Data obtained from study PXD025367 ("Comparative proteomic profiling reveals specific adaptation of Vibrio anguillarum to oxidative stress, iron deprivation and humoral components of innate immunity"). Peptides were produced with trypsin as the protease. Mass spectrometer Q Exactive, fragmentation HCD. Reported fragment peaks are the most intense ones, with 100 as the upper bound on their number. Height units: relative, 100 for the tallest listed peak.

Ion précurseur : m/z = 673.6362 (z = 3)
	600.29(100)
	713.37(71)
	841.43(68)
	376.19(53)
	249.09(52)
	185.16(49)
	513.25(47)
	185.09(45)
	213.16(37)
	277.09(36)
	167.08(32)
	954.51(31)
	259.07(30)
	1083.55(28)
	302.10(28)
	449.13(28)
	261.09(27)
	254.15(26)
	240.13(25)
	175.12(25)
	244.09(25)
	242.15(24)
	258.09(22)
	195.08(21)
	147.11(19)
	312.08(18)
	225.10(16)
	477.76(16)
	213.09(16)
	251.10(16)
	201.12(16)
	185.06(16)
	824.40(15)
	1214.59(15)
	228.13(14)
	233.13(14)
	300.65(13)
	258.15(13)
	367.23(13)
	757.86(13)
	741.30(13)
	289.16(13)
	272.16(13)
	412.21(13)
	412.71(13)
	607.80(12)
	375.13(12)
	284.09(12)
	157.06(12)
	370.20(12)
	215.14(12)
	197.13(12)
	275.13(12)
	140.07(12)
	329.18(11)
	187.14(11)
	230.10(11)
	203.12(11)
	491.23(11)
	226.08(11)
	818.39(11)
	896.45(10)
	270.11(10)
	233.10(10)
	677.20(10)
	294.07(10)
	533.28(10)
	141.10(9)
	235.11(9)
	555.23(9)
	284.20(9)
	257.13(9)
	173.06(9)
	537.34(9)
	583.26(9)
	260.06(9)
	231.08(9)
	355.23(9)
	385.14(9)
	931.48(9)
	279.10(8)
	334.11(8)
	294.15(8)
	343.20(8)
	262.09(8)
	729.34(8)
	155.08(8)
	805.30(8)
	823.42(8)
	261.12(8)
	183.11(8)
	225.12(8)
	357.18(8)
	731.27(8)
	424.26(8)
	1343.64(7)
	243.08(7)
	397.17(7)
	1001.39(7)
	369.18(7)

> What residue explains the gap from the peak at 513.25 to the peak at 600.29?
The observed gap, 87.04, agrees with the residue mass of serine (S), 87.03.

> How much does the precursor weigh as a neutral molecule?
Subtract 1.00728 from the m/z and multiply the result by 3: 2017.887 Da.

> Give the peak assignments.
y1 +R (175.12), y2 +N (289.16), y3 +S (376.19), y4 +H (513.25), y4^2 (257.13), y5 +S (600.29), y5^2 (300.65), y6 +L (713.37), y7 +Q (841.43), y8 +I (954.51), y8^2 (477.76), y9 +E (1083.55), y10 +M (1214.59), y10^2 (607.80), y11 +E (1343.64), y12^2 +N (729.34), b2 +M[Oxidation]E (277.09), b3 +G (334.11), b4 +D (449.13), b7 +LNE (805.30), y5-17 (583.26), y7-18 (823.42), y7-17 (824.40), y7-18^2 (412.21), y7-17^2 (412.71), y9-18^2 (533.28), b2-64 (213.09), b2-18 (259.07), b3-64 (270.11), b4-64 (385.14), b7-64 (741.30), b9-64 (1001.39), a2 (249.09), int GD (173.06), int LS-18 (183.11), int LS (201.12), int SH (225.10), int NE-18 (226.08), int LN (228.13), int EM-28 (233.10), int IQ (242.15), int EM-18 (243.08), int NE (244.09), int EM (261.09), int EGD-18 (284.09), int EGD (302.10), int QLS (329.18), int IQL (355.23), int LNE (357.18), int NEM (375.13)

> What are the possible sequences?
{"M[Oxidation]EGDLNEMEIQLSHSNR": "very strong, 99%"}

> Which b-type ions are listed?
b2, b3, b4 and b7.